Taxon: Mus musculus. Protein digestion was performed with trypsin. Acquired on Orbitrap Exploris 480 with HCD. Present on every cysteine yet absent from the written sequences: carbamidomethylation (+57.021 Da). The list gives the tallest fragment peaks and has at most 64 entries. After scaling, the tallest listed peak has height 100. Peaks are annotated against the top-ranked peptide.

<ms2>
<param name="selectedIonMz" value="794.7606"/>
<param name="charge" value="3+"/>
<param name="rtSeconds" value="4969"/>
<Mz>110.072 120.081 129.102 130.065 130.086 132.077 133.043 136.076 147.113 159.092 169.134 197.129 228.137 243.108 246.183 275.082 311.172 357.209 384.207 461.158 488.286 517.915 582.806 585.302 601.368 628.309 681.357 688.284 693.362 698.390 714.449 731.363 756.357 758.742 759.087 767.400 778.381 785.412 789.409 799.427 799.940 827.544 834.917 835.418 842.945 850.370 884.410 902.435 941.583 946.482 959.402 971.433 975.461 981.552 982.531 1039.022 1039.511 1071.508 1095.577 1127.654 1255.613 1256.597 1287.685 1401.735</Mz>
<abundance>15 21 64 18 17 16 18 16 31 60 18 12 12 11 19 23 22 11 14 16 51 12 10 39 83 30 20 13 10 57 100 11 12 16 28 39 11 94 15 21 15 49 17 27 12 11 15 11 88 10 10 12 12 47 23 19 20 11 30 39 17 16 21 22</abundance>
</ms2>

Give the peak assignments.
y1 (147.113), y2 (246.183), y4 (488.286), y5 (601.368), y6 (714.449), y7 (827.544), y8 (941.583), y9 (1127.654), y10 (1287.685), y11 (1401.735), y13++ (799.427), y14++ (842.945), b5 (585.302), b6 (698.390), b7 (785.412), b9 (981.552), b10 (1095.577), b11 (1255.613), b11++ (628.309), b13++ (778.381), b14++ (834.917), y1-H2O (129.102), y1-NH3 (130.086), y3-NH3 (357.209), b6-NH3 (681.357), b7-H2O (767.400), b7-H2O++ (384.207), internal-PV-CO (169.134), internal-PV (197.129), internal-NL (228.137), internal-QN (243.108), internal-NC (275.082), internal-PVN (311.172), internal-NCW (461.158), imm C(cam) (133.043), imm W (159.092), b14++ 13C (835.418)

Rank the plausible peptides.
KDQNVLSPVNCWNLLLNQVK, probability 0.99

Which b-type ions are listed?
b5, b6, b7, b9, b10, b11, b13 and b14.